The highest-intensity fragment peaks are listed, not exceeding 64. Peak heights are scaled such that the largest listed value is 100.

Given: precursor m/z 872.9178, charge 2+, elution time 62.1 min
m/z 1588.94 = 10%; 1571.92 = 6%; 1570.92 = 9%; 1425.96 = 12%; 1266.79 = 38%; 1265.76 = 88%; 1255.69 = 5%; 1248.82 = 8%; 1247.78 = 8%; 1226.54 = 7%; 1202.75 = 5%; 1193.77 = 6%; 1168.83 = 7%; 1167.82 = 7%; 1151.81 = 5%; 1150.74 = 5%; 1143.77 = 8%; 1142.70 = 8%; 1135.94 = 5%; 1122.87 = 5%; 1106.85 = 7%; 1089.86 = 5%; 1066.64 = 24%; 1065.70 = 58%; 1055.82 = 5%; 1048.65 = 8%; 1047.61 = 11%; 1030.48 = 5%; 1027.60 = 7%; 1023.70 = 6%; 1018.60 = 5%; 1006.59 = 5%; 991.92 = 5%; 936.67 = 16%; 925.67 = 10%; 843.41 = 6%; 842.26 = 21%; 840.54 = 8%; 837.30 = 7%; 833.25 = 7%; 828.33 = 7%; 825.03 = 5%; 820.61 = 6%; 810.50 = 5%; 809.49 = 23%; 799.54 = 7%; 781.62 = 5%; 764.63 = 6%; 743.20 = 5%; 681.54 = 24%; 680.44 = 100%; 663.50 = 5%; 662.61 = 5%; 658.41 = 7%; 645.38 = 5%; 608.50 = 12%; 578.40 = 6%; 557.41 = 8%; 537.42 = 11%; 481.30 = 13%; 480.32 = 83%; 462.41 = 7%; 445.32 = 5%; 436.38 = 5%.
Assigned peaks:
- y4+, 480.32
- y8+, 936.67
- y9+ +E, 1065.70
- y10+ +D[Cation:Na], 1202.75
- y11++ +I, 658.41
- b6+, 680.44
- b7+ +E, 809.49
- b10+ +VNQ, 1150.74
- b11+ +D, 1265.76
- b14+ +FTG, 1570.92
- y4-H2O+, 462.41
- y5-NH3+, 578.40
- y7-NH3+, 820.61
- y9-H2O+, 1047.61
- b6-H2O+, 662.61
- b6-NH3+, 663.50
- b11-H2O+, 1247.78
- a7+, 781.62
- y4+ M+1, 481.30
- b6+ M+1, 681.54
- b7+ M+1, 810.50
- y9+ M+1, 1066.64
- b11-H2O+ M+1, 1248.82
- b11+ M+1, 1266.79
- b14+ M+1, 1571.92
Peptide call: MKGLIDEVNQDFTGR with a sodium ion in place of a proton (+21.982 Da); the site is not settled
Assignment confidence: strong

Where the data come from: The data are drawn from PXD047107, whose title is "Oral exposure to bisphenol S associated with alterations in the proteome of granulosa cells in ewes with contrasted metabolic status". Sample: Ovis aries. Sample conditions: strain: Ile-de-France; material: granulosa cells from preovulatory follicles; fraction: gel band 3. Protease: trypsin. Instrument | LTQ Orbitrap Velos. Fragments were measured at unit resolution, so match them within 0.5 m/z.